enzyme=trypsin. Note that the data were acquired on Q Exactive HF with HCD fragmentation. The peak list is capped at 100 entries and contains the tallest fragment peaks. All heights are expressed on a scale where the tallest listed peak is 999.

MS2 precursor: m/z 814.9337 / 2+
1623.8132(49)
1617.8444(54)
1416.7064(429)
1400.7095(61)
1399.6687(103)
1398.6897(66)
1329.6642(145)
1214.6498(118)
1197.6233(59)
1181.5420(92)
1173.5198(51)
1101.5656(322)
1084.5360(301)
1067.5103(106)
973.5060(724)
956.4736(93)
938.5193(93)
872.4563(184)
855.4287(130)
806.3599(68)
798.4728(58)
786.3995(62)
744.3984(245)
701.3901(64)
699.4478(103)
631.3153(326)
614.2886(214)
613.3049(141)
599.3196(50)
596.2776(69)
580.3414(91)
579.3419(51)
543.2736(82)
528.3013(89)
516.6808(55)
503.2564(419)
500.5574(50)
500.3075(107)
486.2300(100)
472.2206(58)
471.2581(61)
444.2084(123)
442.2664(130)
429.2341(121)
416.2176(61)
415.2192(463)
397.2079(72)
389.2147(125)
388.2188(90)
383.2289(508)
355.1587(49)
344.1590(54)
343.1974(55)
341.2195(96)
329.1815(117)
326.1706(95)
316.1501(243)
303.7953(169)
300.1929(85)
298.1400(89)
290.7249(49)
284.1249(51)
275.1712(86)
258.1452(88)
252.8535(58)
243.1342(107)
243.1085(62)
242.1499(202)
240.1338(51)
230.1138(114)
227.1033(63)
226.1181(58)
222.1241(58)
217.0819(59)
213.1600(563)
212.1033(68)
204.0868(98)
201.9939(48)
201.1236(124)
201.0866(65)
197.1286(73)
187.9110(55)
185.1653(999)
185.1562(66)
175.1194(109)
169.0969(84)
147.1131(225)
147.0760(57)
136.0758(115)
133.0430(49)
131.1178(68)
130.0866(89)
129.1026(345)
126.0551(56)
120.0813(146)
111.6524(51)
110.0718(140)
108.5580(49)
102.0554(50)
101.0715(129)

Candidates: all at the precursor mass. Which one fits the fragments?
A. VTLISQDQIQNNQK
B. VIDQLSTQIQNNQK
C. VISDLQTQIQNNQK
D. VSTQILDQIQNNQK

Selected: C, VISDLQTQIQNNQK.

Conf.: 99%
Ion assignments: y1 147.1131 | y2 275.1712 | y3 389.2147 | y4 503.2564 | y5 631.3153 | y6 744.3984 | y7 872.4563 | y8 973.5060 | y9 1101.5656 | y10 1214.6498 | y11 1329.6642 | y12 1416.7064 | b2 213.1600 | b3 300.1929 | b4 415.2192 | b5 528.3013 | y1-H2O 129.1026 | y1-NH3 130.0866 | y2-NH3 258.1452 | y4-NH3 486.2300 | y5-NH3 614.2886 | y7-NH3 855.4287 | y8-NH3 956.4736 | y9-NH3 1084.5360 | y10-NH3 1197.6233 | y10-NH3 2+ 599.3196 | y12-H2O 1398.6897 | y12-NH3 1399.6687 | b4-H2O 397.2079 | a2 185.1653 | a5 500.3075 | internal IS 201.1236 | internal QT-H2O 212.1033 | internal QT 230.1138 | internal LQ 242.1499 | internal QN 243.1085 | internal ISD-H2O 298.1400 | internal ISD 316.1501 | internal LQT 343.1974 | internal ISDL 429.2341 | internal SDLQ 444.2084 | internal LQTQ 471.2581 | imm Q 101.0715